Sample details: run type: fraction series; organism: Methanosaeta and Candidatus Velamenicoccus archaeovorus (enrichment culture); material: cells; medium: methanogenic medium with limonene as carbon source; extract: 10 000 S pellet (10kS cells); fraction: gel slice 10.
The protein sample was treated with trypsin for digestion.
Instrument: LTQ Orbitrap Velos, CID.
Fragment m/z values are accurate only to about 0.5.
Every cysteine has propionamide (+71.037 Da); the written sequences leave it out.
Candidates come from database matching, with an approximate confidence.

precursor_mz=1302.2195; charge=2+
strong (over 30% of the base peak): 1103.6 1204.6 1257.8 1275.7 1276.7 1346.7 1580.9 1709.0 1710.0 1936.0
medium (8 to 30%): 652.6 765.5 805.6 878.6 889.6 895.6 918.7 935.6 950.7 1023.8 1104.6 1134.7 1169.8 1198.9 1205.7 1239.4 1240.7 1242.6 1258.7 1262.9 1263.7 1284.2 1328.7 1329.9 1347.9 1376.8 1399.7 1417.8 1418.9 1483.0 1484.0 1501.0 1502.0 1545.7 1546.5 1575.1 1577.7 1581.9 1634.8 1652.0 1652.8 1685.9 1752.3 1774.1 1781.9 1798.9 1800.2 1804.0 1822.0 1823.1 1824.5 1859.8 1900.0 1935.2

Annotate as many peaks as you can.
b8-NH3 at 765.5, y7 at 805.6, b9-NH3 at 878.6, b9 at 895.6, y8 at 918.7, b10-NH3 at 935.6, b11 at 1023.8, y10 at 1103.6, y10 13C at 1104.6, y11 at 1204.6, y11 13C at 1205.7, b13-NH3 at 1240.7, b13 at 1257.8, y12 at 1275.7, y12 13C at 1276.7, b14 or y13-H2O at 1328.7, y13 at 1346.7, y13 13C at 1347.9, b15 or y14-H2O at 1399.7, y14 at 1417.8, y14 13C at 1418.9, b16 at 1501.0, b16 13C at 1502.0, y15 at 1580.9, y15 13C at 1581.9, y16-NH3 at 1634.8, y16 at 1652.0, y16 13C at 1652.8, b18 at 1685.9, y17 at 1709.0, y17 13C at 1710.0, b19-NH3 at 1781.9, y18-H2O at 1804.0, y18 at 1822.0, y18 13C at 1823.1, b20 at 1900.0, y19 at 1935.2, y19 13C at 1936.0

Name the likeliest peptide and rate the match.
ALLGNTVLLGAYAAATGQLTLDDLTK
Confidence: very high, 99%

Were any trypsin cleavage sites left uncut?
No missed cleavages.

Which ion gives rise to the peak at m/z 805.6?
mz=805.6; ion=y7; description=the last 7 residues (TLDDLTK), charge 1+

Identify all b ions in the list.
b9, b11, b13, b16, b18 and b20.

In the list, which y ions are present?
y7, y8, y10, y11, y12, y13, y14, y15, y16, y17, y18 and y19.